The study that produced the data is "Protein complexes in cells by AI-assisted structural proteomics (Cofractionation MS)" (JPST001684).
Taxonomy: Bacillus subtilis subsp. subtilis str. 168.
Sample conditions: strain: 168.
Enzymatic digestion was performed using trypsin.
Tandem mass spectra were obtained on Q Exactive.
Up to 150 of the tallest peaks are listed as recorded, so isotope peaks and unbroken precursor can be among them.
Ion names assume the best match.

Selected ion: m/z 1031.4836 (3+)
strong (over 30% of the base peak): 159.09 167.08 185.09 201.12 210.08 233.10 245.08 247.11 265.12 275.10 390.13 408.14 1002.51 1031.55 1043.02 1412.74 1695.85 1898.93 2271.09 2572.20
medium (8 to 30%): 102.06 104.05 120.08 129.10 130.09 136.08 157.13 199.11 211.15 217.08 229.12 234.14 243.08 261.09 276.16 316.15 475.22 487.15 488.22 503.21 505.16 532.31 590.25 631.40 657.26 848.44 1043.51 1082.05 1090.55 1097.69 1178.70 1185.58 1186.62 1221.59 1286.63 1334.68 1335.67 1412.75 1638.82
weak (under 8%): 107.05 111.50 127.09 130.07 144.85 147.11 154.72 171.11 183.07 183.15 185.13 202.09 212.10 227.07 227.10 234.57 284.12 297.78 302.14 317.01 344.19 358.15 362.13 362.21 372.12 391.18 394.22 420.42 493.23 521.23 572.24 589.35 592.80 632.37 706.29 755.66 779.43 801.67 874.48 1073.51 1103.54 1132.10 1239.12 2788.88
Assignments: y18 2271.09 | b3-H2O 390.13 | b3 408.14 | a2 265.12 | y16 1898.93 | imm(W) 159.09 | b2-H2O 275.10 | internal IS 201.12 | y17++ 1043.02 | y21 2572.20 | y17++ iso1 1043.51 | y10 1221.59 | y9 1090.55 | imm(Y) 136.08 | internal SDVW 488.22 | a1 102.06 | b5-H2O 590.25 | b4-H2O 503.21 | y11 1334.68 | y1-H2O 129.10 | imm(M) 104.05 | internal DI 229.12 | internal SE 217.08 | y21++ 1286.63 | y19++ 1185.58 | y1-NH3 130.09 | internal DIS 316.15 | y2 234.14 | y5 631.40 | internal SDV-H2O 284.12 | a4 493.23 | y7 874.48 | y1 147.11 | internal SDV 302.14 | y3-H2O 344.19 | b4 521.23 | y9-NH3 1073.51 | y3 362.21
Leading candidate: EYDISDVWWSTYNVLMSEQDRLQSK (high, 99%)
Mass error: +1.8 ppm | Intensity explained: 47% | Backbone bonds with an ion: 14 of 24 | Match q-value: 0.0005 | Protein match: ATP-dependent helicase/deoxyribonuclease subunit B (addB, P23477) | Location: 736-760 | Observed mass: 3091.429 Da | Residues whose order the peaks leave open: E1-D3, S5-D6, S10-V14, S17-E18, Q19-D20, R21-L22